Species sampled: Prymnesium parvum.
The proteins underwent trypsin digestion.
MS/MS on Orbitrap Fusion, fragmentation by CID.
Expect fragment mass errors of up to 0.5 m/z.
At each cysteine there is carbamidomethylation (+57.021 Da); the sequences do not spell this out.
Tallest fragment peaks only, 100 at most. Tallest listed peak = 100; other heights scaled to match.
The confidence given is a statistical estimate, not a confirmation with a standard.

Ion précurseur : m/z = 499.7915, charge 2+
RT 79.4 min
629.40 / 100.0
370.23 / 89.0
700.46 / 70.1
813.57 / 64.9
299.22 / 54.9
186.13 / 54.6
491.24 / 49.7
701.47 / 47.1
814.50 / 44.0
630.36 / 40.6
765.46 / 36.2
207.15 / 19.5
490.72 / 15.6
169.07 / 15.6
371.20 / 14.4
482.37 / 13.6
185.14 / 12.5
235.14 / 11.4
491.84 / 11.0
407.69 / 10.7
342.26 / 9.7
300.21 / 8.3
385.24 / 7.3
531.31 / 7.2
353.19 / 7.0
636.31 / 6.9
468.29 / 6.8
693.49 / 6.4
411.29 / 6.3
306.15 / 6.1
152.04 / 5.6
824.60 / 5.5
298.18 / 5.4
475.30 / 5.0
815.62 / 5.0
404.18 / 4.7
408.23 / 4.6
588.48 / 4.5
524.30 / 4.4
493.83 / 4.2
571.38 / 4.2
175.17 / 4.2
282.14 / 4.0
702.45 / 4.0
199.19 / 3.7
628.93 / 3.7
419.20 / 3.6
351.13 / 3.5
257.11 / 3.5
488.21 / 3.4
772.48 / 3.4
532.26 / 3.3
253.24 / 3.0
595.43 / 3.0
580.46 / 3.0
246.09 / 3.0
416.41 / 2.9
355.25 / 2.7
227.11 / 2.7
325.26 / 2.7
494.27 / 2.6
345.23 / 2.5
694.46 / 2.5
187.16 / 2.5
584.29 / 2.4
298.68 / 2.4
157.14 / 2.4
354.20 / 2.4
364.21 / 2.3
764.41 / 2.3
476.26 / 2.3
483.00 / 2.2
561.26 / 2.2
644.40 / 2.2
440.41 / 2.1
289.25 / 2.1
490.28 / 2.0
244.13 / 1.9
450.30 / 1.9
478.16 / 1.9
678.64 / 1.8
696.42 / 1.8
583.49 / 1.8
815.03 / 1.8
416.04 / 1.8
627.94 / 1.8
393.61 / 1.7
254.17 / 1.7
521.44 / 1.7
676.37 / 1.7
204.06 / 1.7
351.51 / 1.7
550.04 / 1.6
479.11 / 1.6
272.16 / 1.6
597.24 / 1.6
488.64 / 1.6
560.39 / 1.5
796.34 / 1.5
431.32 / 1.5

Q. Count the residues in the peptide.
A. 9 residues long.

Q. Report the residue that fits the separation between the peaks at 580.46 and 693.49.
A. The spacing of 113.03 matches leucine or isoleucine (L/I), whose residue mass is 113.08.

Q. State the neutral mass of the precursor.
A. A neutral mass of 997.568 Da follows from (m/z − 1.00728) × 2.

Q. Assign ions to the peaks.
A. y1-H2O (157.14), b2-NH3 (169.07), y1 (175.17), b2 (186.13), b3-NH3 (282.14), b3 (299.22), y2 (306.15), a4 (342.26), b4-NH3 (353.19), b4-NH3 isotope (354.20), b4 (370.23), b4 isotope (371.20), y7^2+ (407.69), y3 (419.20), precursor-H2O^2+ (491.24), b6 (580.46), y5 (629.40), y5 isotope (630.36), b7 (693.49), b7 isotope (694.46), y6 (700.46), y7 (813.57), y7 isotope (814.50), b8 (824.60)

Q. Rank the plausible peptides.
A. GQLAPLLMR (secure, 99%)

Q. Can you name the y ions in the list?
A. y1, y2, y3, y5, y6 and y7.